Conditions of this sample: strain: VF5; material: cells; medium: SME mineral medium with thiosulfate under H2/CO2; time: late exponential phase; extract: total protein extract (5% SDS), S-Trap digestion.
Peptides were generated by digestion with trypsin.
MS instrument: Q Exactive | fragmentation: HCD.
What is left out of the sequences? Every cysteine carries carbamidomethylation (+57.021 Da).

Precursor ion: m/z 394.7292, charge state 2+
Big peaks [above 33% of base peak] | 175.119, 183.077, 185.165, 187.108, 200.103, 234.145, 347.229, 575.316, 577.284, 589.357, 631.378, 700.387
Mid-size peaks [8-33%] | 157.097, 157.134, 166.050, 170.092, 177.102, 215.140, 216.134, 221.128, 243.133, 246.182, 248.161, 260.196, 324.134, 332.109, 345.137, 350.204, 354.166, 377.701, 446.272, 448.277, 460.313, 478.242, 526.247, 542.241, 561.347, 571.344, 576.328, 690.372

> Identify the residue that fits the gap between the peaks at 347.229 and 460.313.
Gap 113.084: leucine or isoleucine (L/I), residue mass 113.084.

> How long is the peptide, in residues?
7 residues in total.

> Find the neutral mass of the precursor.
787.444 Da, which is the difference m/z − 1.00728 multiplied by 2.

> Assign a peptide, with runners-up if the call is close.
AQELLSK
Probability correct: 0.98

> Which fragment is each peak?
234.15 [y2], 347.23 [y3], 460.31 [y4], 589.36 [y5], 200.10 [b2], 216.13 [y2-18], 571.34 [y5-18], 700.39 [y6-17], 350.20 [y6-18^2+], 183.08 [b2-17], 215.14 [int EL-28], 243.13 [int EL]

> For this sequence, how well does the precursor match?
That is an error of -0.2 ppm, since the calculated m/z is 394.7293.